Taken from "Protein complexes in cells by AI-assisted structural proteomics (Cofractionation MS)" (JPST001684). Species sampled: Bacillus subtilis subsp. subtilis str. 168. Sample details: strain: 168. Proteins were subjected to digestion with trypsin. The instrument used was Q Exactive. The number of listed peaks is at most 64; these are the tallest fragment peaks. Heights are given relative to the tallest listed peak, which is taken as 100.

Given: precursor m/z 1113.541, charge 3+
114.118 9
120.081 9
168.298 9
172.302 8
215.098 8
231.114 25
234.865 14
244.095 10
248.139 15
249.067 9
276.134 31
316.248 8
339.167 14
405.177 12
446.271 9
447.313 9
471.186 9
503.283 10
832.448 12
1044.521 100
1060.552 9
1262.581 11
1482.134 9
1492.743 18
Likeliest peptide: QFETFQILNEKGEVVNEAAM(ox)PDLTDDQLK
Reliability: 0.60
Observed mass: 3337.601 Da
What each peak is:
114.118 9 ?
120.081 9 immonium F
168.298 9 ?
172.302 8 ?
215.098 8 ?
231.114 25 ?
234.865 14 ?
244.095 10 internal-NE
248.139 15 a2
249.067 9 ?
276.134 31 b2
316.248 8 ?
339.167 14 ?
405.177 12 b3
446.271 9 ?
447.313 9 ?
471.186 9 ?
503.283 10 y4
832.448 12 y7
1044.521 100 y9
1060.552 9 ?
1262.581 11 ?
1482.134 9 ?
1492.743 18 ?